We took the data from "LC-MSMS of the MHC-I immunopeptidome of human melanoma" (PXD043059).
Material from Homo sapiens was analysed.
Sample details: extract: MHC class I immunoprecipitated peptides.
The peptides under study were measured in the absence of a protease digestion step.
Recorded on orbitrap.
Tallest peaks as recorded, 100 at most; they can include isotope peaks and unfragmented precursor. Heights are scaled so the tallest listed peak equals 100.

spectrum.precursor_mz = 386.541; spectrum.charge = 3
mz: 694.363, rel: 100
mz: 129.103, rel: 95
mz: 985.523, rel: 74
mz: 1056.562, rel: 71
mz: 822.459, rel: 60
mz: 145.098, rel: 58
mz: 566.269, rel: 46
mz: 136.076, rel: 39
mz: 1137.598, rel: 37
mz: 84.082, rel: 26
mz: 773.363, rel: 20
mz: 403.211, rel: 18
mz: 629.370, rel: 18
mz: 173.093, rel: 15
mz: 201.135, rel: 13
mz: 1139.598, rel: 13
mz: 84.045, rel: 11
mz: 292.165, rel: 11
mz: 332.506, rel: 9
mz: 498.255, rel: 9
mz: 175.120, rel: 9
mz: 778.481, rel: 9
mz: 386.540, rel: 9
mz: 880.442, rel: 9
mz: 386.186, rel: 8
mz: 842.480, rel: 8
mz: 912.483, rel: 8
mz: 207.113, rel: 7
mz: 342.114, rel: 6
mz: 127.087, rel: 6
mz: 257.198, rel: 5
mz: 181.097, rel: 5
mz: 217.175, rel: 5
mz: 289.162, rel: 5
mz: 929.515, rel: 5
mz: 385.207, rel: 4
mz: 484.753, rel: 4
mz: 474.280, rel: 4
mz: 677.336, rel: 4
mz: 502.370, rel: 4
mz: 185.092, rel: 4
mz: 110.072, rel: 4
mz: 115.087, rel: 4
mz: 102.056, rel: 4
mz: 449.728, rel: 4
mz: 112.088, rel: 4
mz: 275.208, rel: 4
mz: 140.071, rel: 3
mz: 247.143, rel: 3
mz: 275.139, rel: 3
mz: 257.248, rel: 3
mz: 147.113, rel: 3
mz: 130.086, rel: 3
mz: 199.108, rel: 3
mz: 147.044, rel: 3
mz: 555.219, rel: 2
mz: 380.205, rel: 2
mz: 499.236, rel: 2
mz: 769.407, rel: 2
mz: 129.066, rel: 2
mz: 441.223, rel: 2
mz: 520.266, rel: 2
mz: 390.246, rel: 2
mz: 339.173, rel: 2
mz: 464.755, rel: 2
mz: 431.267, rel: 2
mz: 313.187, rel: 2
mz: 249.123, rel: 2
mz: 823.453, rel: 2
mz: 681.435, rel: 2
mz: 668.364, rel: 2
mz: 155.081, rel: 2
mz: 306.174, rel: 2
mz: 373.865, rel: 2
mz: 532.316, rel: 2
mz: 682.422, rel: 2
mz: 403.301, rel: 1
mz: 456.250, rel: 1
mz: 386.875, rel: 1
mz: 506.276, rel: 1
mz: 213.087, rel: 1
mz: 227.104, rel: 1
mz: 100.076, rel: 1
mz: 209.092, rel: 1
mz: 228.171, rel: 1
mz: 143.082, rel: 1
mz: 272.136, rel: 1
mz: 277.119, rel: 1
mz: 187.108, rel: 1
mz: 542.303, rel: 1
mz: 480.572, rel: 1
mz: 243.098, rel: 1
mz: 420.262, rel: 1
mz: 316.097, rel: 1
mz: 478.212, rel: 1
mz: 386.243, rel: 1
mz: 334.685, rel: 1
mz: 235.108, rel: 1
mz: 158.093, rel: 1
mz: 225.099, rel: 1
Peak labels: 175.120 is y1 +R, 289.162 is y2 +N, 566.269 is y4 +YN, 694.363 is y5 +K, 822.459 is y6 +K, 985.523 is y7 +Y, 1056.562 is y8 +A, 173.093 is b2 +TA, 158.093 is y1-NH3, 272.136 is y2-NH3, 677.336 is y5-NH3, 339.173 is y5-NH3²⁺, 484.753 is y7-NH3²⁺, 520.266 is y8-NH3²⁺, 155.081 is b2-H2O, 145.098 is a2, 386.540 is precursor³⁺, 207.113 is int(AY-CO), 235.108 is int(AY), 257.198 is int(KK), 292.165 is int(YK), 420.262 is int(YKK), 84.082 is imm. K-NH3, 112.088 is imm. R-NH3, 136.076 is imm. Y, 386.875 is precursor³⁺ iso1
Putative IDs:
#1 TAYKKYNNR | high, 99%
PTMs: none; Elemental formula: C51H80N16O15; Calculated mass: 1156.5989 Da; Explained intensity: 57%; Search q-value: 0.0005; Taxon: Homo sapiens; Neutral mass: 1156.601 Da